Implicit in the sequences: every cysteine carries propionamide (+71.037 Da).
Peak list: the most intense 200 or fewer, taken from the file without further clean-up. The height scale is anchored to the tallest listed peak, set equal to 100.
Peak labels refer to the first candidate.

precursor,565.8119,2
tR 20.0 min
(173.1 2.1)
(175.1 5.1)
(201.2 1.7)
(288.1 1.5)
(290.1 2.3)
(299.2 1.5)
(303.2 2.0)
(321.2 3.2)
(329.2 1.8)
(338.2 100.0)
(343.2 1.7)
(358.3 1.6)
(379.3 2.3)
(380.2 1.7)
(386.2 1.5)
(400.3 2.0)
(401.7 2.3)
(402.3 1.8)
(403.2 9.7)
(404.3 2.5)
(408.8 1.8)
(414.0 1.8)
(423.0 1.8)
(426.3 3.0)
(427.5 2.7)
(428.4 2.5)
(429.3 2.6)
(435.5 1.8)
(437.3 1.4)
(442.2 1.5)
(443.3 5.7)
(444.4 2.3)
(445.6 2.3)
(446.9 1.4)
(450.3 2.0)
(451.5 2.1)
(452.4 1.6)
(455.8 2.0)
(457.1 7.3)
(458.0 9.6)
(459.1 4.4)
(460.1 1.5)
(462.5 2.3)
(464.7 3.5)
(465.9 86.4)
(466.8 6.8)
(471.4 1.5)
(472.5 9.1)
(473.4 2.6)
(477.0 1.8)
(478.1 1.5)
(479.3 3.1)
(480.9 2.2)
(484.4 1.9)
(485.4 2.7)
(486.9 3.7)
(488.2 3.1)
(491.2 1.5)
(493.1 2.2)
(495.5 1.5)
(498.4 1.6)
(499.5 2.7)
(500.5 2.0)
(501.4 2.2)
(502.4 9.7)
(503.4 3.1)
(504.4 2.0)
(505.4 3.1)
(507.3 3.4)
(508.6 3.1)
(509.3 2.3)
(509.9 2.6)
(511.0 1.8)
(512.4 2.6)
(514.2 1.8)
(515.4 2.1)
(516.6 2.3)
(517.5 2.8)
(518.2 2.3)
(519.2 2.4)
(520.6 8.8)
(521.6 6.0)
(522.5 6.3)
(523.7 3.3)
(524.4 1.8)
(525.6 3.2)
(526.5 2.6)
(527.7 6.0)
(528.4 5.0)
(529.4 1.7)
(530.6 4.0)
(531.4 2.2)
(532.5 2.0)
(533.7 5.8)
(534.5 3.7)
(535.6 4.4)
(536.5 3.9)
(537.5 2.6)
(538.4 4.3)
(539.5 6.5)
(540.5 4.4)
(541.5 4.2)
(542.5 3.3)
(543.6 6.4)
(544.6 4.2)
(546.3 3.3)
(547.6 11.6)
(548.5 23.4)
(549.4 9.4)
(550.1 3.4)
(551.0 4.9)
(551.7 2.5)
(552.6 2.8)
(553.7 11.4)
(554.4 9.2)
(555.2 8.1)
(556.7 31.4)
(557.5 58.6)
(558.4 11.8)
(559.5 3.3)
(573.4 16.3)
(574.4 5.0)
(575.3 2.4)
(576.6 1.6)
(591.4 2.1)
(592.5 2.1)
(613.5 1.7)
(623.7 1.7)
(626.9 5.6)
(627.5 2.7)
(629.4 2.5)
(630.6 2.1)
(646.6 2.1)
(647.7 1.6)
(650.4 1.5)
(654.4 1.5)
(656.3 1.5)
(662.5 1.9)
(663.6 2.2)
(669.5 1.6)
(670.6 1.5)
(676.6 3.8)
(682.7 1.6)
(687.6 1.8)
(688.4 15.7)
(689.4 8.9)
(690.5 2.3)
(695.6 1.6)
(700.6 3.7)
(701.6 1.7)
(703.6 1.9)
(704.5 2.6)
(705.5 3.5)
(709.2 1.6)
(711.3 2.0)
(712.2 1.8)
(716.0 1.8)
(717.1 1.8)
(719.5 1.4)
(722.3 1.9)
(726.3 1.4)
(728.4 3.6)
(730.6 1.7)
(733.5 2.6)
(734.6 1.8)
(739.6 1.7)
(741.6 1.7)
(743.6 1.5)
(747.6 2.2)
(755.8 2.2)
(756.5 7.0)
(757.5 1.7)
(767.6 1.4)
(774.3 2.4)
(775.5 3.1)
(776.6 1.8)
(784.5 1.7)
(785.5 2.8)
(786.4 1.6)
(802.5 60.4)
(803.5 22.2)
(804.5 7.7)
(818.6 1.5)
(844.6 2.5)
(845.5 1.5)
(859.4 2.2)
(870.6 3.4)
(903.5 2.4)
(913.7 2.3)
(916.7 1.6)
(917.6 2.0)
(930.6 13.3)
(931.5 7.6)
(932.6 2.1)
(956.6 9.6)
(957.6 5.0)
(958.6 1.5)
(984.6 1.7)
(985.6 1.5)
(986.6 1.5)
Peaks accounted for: 465.9 [y8++] | 802.5 [y7] | 556.7 [precursor-H2O++] | 803.5 [y7 13C] | 573.4 [y5] | 688.4 [y6] | 930.6 [y8] | 558.4 [b5] | 403.2 [y3] | 502.4 [y4] | 956.6 [b9] | 689.4 [y6 13C] | 931.5 [y8 13C] | 443.3 [b4] | 175.1 [y1] | 957.6 [b9 13C] | 574.4 [y5 13C] | 728.4 [b7] | 559.5 [b5 13C] | 503.4 [y4 13C] | 426.3 [b4-NH3] | 485.4 [y4-NH3] | 629.4 [b6] | 404.3 [y3 13C] | 444.4 [b4 13C] | 290.1 [y2]
Proposed sequence: SLKNDAVLDR, probability 99%
Modifications: none
Calculated mass: 1129.6091 Da
Mass error: +0.1 ppm
Explained intensity: 34%
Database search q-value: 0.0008

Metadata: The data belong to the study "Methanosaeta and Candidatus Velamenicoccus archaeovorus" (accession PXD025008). Recorded for this sample: run type: fraction series; organism: Methanosaeta and Candidatus Velamenicoccus archaeovorus (enrichment culture); material: cells; medium: methanogenic medium with limonene as carbon source; fraction: gel slice 10. The digestion used trypsin. Spectra from LTQ Orbitrap Velos, fragmentation method CID. The fragment scans are low resolution (about ±0.5 m/z).